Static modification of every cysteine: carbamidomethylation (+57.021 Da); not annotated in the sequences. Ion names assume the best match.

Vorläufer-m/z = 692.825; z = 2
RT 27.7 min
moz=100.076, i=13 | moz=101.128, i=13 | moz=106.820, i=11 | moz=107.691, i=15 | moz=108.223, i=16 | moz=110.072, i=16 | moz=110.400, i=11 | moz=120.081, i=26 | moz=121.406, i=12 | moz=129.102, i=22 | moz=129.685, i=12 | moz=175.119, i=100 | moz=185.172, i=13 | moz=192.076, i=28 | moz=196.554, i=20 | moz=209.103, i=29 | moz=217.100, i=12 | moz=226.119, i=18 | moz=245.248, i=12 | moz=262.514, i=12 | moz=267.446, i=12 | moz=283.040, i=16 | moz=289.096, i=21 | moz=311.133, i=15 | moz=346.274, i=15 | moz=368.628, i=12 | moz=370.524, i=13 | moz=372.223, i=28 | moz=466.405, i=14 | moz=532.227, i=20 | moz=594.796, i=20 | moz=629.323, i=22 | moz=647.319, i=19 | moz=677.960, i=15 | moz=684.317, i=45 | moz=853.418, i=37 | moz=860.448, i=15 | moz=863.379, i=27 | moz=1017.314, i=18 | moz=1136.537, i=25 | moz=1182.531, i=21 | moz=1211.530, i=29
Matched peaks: y1 +R 175.119, y7 853.418, b3 +CAG 289.096, b5 +SR 532.227, b8 +PAY 863.379, y10-NH3 1136.537, Imm-F 120.081
Best hit: CAGSRPAYFAER
Conf.: 90%
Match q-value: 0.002
Precursor neutral mass: 1383.635 Da

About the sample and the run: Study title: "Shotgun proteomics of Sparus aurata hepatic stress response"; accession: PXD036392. The biological material was derived from Sparus aurata. Sample conditions: material: liver; trial: net handling; time: 45 days. Protease for the digest: trypsin. Which instrument? Q Exactive.